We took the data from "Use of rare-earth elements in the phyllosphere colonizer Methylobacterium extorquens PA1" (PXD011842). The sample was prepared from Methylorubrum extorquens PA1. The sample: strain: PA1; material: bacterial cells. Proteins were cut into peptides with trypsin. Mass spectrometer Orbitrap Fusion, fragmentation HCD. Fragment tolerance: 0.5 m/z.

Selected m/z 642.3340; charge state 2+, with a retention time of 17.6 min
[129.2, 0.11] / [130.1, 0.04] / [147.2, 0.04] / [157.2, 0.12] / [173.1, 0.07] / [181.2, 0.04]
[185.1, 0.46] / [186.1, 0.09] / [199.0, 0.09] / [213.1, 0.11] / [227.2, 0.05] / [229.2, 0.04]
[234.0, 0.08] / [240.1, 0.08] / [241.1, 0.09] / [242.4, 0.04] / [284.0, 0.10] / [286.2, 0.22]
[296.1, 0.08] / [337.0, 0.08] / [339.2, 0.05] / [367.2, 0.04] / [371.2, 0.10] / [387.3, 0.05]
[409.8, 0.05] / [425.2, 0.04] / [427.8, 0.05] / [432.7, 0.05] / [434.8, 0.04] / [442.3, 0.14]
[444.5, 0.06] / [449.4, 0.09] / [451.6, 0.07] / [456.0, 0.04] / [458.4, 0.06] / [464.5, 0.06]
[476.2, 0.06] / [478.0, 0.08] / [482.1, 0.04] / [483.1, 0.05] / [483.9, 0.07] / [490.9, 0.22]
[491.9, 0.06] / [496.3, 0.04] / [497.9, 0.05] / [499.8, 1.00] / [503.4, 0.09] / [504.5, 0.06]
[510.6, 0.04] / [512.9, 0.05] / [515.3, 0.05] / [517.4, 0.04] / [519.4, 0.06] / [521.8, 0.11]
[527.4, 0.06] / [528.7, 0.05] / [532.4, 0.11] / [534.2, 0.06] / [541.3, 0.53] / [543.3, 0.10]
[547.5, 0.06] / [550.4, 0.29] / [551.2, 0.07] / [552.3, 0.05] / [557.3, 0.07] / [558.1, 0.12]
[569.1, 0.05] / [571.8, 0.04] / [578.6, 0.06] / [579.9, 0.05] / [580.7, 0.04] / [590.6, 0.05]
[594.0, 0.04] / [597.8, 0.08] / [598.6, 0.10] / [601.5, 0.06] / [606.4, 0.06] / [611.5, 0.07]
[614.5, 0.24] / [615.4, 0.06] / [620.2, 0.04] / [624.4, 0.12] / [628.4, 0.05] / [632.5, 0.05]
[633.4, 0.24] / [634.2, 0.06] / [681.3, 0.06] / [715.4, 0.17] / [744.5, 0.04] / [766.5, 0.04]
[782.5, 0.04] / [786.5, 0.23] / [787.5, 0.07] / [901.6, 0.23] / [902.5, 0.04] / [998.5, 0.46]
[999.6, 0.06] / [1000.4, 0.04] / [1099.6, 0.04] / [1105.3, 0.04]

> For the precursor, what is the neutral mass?
1282.653 Da, obtained as 2 × (m/z − 1.00728).

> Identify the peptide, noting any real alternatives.
LATPDATATAHSK (confidence 99%)

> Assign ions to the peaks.
m/z 129.2: y(1)-H2O
m/z 147.2: y(1)
m/z 157.2: a(2)
m/z 185.1: b(2)
m/z 234.0: y(2)
m/z 286.2: b(3)
m/z 371.2: y(3)
m/z 425.2: y(4)-NH3
m/z 442.3: y(4)
m/z 490.9: y(10)-H2O++
m/z 499.8: y(10)++
m/z 541.3: y(11)-H2O++ or a(6)
m/z 543.3: y(5)
m/z 550.4: y(11)++
m/z 633.4: parent-H2O++
m/z 715.4: y(7)
m/z 786.5: y(8)
m/z 787.5: y(8) isotope
m/z 901.6: y(9)
m/z 902.5: y(9) isotope
m/z 998.5: y(10)
m/z 999.6: y(10) isotope
m/z 1099.6: y(11)

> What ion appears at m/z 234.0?
The annotation at m/z 234.0 is y(2), which stands for the last 2 residues (SK), charge 1+.

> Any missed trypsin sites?
No.

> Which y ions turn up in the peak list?
y1, y2, y3, y4, y5, y7, y8, y9, y10 and y11.